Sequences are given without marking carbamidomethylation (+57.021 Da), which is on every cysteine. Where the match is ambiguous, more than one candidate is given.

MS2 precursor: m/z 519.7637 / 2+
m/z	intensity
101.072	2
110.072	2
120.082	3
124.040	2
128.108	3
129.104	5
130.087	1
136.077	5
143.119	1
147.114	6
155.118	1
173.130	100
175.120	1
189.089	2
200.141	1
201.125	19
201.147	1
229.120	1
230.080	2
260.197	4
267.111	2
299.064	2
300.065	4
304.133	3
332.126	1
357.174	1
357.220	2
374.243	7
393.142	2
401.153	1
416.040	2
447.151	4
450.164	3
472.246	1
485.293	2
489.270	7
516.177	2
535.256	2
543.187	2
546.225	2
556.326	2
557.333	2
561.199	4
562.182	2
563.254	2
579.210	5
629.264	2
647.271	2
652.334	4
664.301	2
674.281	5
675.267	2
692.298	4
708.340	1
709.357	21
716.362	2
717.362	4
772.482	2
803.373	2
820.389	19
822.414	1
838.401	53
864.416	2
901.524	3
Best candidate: TVEGYDNIK - 99%
Modifications: none
Precursor error: +9.5 ppm
Matched intensity: 73%
Cleavages seen: 7 of 8
Precursor neutral mass: 1037.513 Da
Order not fixed by the main ion series: T1-V2
Peak annotations:
101.072	2	unassigned
110.072	2	unassigned
120.082	3	unassigned
124.040	2	unassigned
128.108	3	unassigned
129.104	5	y_1-H2O
130.087	1	y_1-NH3
136.077	5	imm(Y)
143.119	1	unassigned
147.114	6	y_1
155.118	1	unassigned
173.130	100	a_2
175.120	1	unassigned
189.089	2	unassigned
200.141	1	unassigned
201.125	19	b_2
201.147	1	unassigned
229.120	1	int. VE
230.080	2	int. DN
260.197	4	y_2
267.111	2	unassigned
299.064	2	unassigned
300.065	4	unassigned
304.133	3	unassigned
332.126	1	unassigned
357.174	1	unassigned
357.220	2	y_3-NH3
374.243	7	y_3
393.142	2	int. YDN
401.153	1	unassigned
416.040	2	unassigned
447.151	4	unassigned
450.164	3	int. GYDN
472.246	1	y_4-NH3
485.293	2	unassigned
489.270	7	y_4
516.177	2	unassigned
535.256	2	unassigned
543.187	2	unassigned
546.225	2	unassigned
556.326	2	unassigned
557.333	2	unassigned
561.199	4	unassigned
562.182	2	unassigned
563.254	2	unassigned
579.210	5	unassigned
629.264	2	unassigned
647.271	2	b_6-H2O
652.334	4	y_5
664.301	2	unassigned
674.281	5	unassigned
675.267	2	unassigned
692.298	4	unassigned
708.340	1	unassigned
709.357	21	y_6
716.362	2	unassigned
717.362	4	unassigned
772.482	2	unassigned
803.373	2	unassigned
820.389	19	y_7-H2O
822.414	1	unassigned
838.401	53	y_7
864.416	2	unassigned
901.524	3	unassigned

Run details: Proteins were subjected to digestion with trypsin. Spectra were acquired by HCD fragmentation; the instrument was Orbitrap Fusion Lumos.